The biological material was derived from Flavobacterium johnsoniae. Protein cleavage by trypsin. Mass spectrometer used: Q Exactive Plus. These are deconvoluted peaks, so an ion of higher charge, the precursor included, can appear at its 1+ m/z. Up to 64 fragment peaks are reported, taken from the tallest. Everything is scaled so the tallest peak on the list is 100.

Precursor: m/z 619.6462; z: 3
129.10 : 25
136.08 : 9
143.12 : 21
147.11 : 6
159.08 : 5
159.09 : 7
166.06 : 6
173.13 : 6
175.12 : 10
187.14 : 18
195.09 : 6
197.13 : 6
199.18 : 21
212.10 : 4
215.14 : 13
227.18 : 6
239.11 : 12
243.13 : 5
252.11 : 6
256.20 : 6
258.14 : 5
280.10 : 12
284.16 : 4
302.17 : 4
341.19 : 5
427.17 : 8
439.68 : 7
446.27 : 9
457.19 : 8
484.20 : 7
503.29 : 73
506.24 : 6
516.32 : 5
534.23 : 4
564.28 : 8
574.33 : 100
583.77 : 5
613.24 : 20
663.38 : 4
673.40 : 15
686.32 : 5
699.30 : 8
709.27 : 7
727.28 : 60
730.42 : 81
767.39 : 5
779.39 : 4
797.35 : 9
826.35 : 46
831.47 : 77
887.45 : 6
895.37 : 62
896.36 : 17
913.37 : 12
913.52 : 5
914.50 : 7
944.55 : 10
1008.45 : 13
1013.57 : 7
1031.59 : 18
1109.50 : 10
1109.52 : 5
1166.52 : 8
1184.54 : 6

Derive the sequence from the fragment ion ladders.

Precursor m/z 619.6462 at 3+ works out to 1855.917 Da neutral mass.

Series: y; read from: C-terminus; start: water plus a proton (19.018):
y1 175.12: +156.10 = R
y 446.27: +271.15 = a stretch of undetermined residues
y 503.29: +57.02 = G
y 574.33: +71.04 = A
y 673.40: +99.07 = V
y 730.42: +57.02 = G
y 831.47: +101.05 = T
y 944.55: +113.08 = L/I
y 1031.59: +87.04 = S
Step from the last y ion to MH+: 825.33 = a stretch of undetermined residues

b ions, from the N-terminus, starting at a proton (1.007):
b1 166.06: +165.05 = H with the terminal +27.99
b2 280.10: +114.04 = N
b3 427.17: +147.07 = F
b4 484.20: +57.03 = G
b5 613.24: +129.04 = E
b6 727.28: +114.04 = N
b7 826.35: +99.07 = V
b8 913.37: +87.02 = S
b 1184.54: +271.17 = a stretch of undetermined residues

From these steps alone: (fo)-HNFGENVSLTGVAG<gap 271.15>R. I and L are not distinguished.

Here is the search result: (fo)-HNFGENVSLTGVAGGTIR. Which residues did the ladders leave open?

- GTI: calculated 271.153, observed 271.15
Total: 1855.918 Da calculated, 1855.917 Da from the precursor.

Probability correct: 0.85
Marked peaks:
- int. TG, 159.08
- b1, 166.06
- y1, 175.12
- int. LT-CO, 187.14
- int. LT-H2O, 197.13
- int. LT, 215.14
- a2, 252.11
- int. TGV, 258.14
- b2, 280.10
- int. SLT-H2O, 284.16
- int. SLT, 302.17
- b3, 427.17
- y4, 446.27
- b8(2+), 457.19
- b4, 484.20
- y5, 503.29
- y6, 574.33
- b11-H2O(2+), 583.77
- b5, 613.24
- y7, 673.40
- b6-H2O, 709.27
- b6, 727.28
- y8, 730.42
- b7, 826.35
- y9, 831.47
- b8-H2O, 895.37
- b8-NH3, 896.36
- b8, 913.37
- y10, 944.55
- b9-H2O, 1008.45
- y11-H2O, 1013.57
- y11, 1031.59
- b10-H2O, 1109.50
- b11-H2O, 1166.52
- b11, 1184.54